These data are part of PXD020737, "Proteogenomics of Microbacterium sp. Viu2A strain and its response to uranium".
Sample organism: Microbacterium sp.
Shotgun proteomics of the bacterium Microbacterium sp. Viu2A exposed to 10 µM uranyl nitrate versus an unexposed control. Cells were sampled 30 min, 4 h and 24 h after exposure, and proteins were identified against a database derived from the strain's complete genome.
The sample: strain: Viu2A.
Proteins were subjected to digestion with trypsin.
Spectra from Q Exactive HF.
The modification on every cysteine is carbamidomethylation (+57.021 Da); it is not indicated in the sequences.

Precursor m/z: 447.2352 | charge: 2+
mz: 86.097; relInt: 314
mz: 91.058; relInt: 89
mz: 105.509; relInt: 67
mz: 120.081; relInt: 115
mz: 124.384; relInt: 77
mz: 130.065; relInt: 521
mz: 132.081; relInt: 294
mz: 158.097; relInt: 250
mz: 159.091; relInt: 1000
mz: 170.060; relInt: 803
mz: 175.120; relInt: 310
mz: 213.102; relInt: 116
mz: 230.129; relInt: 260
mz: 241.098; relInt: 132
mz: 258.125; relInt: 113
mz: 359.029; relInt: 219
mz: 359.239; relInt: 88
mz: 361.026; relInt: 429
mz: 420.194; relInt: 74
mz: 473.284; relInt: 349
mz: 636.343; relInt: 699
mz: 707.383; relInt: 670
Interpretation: WAYNALR
Posterior probability: 0.99
Mass error: +0.3 ppm
Intensity explained: 54%
Bonds covered: 5 of 6
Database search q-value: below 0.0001
Order not fixed by the main ion series: A5-L6
Interpreted peaks: y1 at 175.120; y3 at 359.239; y4 at 473.284; y5 at 636.343; y6 at 707.383; b2 at 258.125; a2 at 230.129; imm. L/I at 86.097; imm. W at 159.091